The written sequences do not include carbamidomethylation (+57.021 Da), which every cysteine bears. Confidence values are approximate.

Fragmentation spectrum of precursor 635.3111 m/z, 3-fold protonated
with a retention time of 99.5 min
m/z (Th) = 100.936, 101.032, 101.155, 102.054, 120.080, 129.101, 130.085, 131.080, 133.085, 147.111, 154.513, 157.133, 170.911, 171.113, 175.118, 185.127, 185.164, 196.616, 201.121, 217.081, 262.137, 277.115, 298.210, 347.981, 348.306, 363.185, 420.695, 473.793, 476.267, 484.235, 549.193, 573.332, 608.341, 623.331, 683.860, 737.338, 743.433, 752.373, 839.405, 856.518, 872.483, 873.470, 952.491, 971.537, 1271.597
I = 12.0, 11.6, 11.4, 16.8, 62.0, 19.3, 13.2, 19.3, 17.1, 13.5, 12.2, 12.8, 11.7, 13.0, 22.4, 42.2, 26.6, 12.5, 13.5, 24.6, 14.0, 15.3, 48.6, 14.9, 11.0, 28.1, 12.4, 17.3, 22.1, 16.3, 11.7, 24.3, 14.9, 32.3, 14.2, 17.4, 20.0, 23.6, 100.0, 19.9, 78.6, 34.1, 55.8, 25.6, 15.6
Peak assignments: 147.11 is y1, 262.14 is y2, 363.19 is y3, 476.27 is y4, 623.33 is y5, 752.37 is y6, 839.41 is y7, 952.49 is y8, 129.10 is y1-H2O, 130.09 is y1-NH3, 102.05 is imm E, 120.08 is imm F
ID: SDISEFSSVLSEFLTDK (confidence 0.98)
Modified residues: none; Molecular formula: C84H130N18O32; Monoisotopic mass: 1902.9099 Da; Share of listed intensity explained: 37%; Cleavages seen: 8 of 16; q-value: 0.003; Protein match: Protein LTV1 homolog (AXG93_1865s1110, A0A176WH87); Protein positions: 339-355; Organism: Marchantia polymorpha

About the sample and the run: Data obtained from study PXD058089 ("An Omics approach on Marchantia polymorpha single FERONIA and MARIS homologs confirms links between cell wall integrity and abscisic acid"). The material is from Marchantia polymorpha. Experimental condition: run type: fraction series; material: thallus with rhizoids; pooled conditions: Tak-1, Tak-2, Mpfer-1, Mpmri-1; extract: strong cation exchange fractionation; fraction: SCX fraction 8. Proteolysis: trypsin. Instrument = Q Exactive Plus; fragmentation = HCD.